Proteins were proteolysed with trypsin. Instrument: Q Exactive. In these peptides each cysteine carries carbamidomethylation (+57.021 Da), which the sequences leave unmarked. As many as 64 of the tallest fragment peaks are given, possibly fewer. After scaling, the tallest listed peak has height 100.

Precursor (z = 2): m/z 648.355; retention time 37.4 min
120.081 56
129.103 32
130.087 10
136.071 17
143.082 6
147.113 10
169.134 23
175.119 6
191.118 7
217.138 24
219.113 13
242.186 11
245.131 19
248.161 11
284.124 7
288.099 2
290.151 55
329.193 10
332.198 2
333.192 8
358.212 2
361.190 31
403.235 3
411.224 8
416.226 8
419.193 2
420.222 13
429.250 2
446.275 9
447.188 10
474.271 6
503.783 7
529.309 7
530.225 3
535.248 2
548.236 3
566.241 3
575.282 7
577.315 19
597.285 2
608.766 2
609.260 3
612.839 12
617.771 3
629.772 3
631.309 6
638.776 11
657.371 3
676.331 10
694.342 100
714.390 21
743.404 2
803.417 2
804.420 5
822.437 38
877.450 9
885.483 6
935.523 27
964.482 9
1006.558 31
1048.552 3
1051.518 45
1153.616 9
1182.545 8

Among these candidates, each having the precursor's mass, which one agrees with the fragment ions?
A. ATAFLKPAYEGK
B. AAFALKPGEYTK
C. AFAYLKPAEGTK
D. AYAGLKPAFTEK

B

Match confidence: 0.99
Peak assignments:
147.113 → y1
248.161 → y2
411.224 → y3
597.285 → y5
694.342 → y6
822.437 → y7
935.523 → y8
1006.558 → y9
503.783 → y9²⁺
1153.616 → y10
577.315 → y10²⁺
612.839 → y11²⁺
143.082 → b2
290.151 → b3
361.190 → b4
474.271 → b5
885.483 → b9
1048.552 → b10
129.103 → y1-H2O
130.087 → y1-NH3
676.331 → y6-H2O
804.420 → y7-H2O
333.192 → a4
446.275 → a5
191.118 → internal AF-CO
219.113 → internal AF
242.186 → internal LK
284.124 → internal PGE
332.198 → internal FAL
403.235 → internal AFAL
447.188 → internal PGEY
548.236 → internal PGEYT
120.081 → imm F